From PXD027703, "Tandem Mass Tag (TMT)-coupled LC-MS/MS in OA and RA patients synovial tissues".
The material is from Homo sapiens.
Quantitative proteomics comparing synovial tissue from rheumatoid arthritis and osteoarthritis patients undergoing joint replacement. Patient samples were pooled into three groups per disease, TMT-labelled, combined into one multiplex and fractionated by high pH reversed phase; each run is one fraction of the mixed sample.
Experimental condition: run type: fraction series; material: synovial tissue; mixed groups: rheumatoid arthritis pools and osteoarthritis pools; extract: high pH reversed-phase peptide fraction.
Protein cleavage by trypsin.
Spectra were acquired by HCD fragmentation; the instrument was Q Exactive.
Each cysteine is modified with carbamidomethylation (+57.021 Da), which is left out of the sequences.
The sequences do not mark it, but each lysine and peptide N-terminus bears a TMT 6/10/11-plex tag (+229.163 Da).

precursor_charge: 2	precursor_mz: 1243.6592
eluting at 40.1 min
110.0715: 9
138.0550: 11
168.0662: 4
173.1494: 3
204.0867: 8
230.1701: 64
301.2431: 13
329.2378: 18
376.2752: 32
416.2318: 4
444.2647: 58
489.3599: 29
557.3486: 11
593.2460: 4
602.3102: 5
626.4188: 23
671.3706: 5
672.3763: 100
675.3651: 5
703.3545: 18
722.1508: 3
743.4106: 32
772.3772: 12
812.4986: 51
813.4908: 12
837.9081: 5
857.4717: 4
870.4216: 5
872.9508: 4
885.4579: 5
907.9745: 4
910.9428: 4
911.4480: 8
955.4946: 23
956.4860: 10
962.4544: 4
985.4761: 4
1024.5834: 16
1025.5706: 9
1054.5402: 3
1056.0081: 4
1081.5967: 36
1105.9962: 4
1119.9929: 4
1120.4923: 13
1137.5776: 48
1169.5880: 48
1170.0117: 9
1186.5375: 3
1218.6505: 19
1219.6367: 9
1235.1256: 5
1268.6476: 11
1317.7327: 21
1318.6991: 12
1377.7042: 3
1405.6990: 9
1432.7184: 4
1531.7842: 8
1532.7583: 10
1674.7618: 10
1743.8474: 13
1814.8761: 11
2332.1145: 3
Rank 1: VDIDAPDVDVHGPDWHLK (prob. 0.99)
Molecular formula: C107[13C]8H174N26[15N]2O33; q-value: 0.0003; Protein's organism: Homo sapiens; Order not shown by the fragments: P6-D7, V8-D9, P13-D14
Peaks accounted for: {"immonium H": 110.0715, "intact tag": 230.1701, "a1": 301.2431, "b1": 329.2378, "y1": 376.2752, "b2": 444.2647, "y2": 489.3599, "b3": 557.3486, "y3": 626.4188, "b4": 672.3763, "b11 2+": 703.3545, "b5": 743.4106, "y4": 812.4986, "b14 2+": 837.9081, "y14 2+": 907.9745, "b7": 955.4946, "y15-H2O 2+": 956.4860, "y6": 1024.5834, "b17 2+": 1056.0081, "y7": 1081.5967, "b9": 1169.5880, "y8": 1218.6505, "precursor-NH3 2+": 1235.1256, "b10": 1268.6476, "y9": 1317.7327, "b11": 1405.6990}